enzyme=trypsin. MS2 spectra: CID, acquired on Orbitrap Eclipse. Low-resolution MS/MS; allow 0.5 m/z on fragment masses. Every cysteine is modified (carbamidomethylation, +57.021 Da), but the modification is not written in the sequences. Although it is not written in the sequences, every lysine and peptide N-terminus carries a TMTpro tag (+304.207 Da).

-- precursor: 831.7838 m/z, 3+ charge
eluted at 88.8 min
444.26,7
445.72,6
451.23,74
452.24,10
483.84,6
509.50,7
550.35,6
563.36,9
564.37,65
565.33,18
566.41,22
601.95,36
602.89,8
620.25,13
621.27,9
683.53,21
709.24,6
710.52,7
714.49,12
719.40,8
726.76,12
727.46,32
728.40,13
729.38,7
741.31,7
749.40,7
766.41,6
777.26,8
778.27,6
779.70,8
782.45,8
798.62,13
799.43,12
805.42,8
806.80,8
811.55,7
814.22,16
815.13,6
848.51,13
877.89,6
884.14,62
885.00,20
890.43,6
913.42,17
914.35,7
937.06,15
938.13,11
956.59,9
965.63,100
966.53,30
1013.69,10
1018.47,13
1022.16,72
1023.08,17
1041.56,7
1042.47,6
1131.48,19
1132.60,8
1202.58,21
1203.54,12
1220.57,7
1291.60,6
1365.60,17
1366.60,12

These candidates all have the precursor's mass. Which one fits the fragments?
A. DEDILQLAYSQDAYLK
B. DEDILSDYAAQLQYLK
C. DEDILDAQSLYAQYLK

Answer: A

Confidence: secure
Peak assignments: 965.63 [b14^2+]; 451.23 [y1]; 1022.16 [b15^2+]; 564.37 [y2]; 884.14 [b13^2+]; 601.95 [b8^2+]; 727.46 [y3]; 566.41 [b7^2+]; 1202.58 [b8]; 683.53 [b9^2+]; 1131.48 [b7]; 565.33 [y2 isotope]; 913.42 [y5]; 1365.60 [b9]; 728.40 [y3 isotope]; 848.51 [b12^2+]; 1018.47 [b6]; 726.76 [b10^2+]; 1203.54 [b8 isotope]; 1366.60 [b9 isotope]; 452.24 [y1 isotope]; 956.59 [b14-H2O^2+]; 777.26 [b4]; 1132.60 [b7 isotope]; 749.40 [a4]; 914.35 [y5 isotope]; 1041.56 [y6]; 890.43 [b5]; 1291.60 [y8]